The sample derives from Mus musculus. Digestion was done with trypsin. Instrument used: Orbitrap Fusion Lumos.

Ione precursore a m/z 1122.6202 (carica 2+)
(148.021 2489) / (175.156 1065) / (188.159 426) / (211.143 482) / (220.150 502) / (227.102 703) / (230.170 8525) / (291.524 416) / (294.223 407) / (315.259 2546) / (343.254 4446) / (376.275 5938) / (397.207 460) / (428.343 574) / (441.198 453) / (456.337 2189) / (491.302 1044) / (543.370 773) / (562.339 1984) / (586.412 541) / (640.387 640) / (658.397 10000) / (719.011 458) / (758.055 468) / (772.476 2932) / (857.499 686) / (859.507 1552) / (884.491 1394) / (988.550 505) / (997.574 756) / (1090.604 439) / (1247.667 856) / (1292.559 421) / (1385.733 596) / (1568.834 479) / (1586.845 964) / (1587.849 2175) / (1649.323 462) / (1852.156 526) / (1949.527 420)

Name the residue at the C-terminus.
That is lysine (K).

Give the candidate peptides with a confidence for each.
[TMT6plex]-LLSDPELSATESPLADK[TMT6plex] (high, 99%)

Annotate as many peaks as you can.
211.14 -> PL internal; 227.10 -> PE internal; 230.17 -> intact tag; 315.26 -> a(1); 343.25 -> b(1); 376.28 -> y(1); 397.21 -> PLAD internal; 428.34 -> a(2); 456.34 -> b(2); 491.30 -> y(2); 543.37 -> b(3); 562.34 -> y(3); 640.39 -> b(4)-H2O; 658.40 -> b(4); 772.48 -> y(5); 859.51 -> y(6); 884.49 -> b(6); 988.55 -> y(7); 997.57 -> b(7); 1247.67 -> y(10); 1385.73 -> b(11); 1568.83 -> y(13)-H2O; 1586.85 -> y(13)

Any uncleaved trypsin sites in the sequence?
Missed sites: 0.

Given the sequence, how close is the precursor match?
The deviation from the calculated m/z of 1122.6224 is -2.0 ppm.

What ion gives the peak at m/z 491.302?
For m/z 491.302, the assignment is y(2): the last 2 residues (DK), charge 1+.